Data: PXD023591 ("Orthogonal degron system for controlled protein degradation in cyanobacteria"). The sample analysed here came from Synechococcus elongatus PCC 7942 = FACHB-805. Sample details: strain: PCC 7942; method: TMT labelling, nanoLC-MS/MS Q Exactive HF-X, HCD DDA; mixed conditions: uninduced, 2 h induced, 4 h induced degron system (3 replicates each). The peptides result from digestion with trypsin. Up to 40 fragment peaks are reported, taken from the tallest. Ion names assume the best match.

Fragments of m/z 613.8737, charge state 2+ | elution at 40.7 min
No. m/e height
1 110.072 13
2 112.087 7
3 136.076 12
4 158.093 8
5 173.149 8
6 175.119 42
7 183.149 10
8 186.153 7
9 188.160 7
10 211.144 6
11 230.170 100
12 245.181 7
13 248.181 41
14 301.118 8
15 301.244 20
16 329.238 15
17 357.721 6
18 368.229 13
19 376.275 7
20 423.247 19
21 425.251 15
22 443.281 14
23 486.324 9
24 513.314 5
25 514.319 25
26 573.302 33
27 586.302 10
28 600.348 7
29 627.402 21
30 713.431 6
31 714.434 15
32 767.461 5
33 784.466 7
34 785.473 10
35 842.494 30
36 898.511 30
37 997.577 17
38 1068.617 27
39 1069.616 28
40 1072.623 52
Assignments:
y1 175.119
y5 513.314
y6 600.348
y7 713.431
y8 784.466
y9 898.511
b1 329.238
b2 443.281
b3 514.319
b4 627.402
b5 714.434
b6 785.473
b7 842.494
y1-NH3 158.093
y3-NH3 368.229
y4-NH3 425.251
b6-H2O 767.461
a1 301.244
a3 486.324
internal PI-CO 183.149
internal PI 211.144
imm(R-NH3) 112.087
cleaved tag 230.170
Top hit: [TMT6plex]-VNAISAGPIR
Conf.: very high, 99%
Modified residues: a TMT 6/10/11-plex tag on the N-terminus; Precursor mass error: -1.4 ppm; Cleavages seen: 8 of 9; Neutral mass: 1225.733 Da; Order not shown by the fragments: P8-I9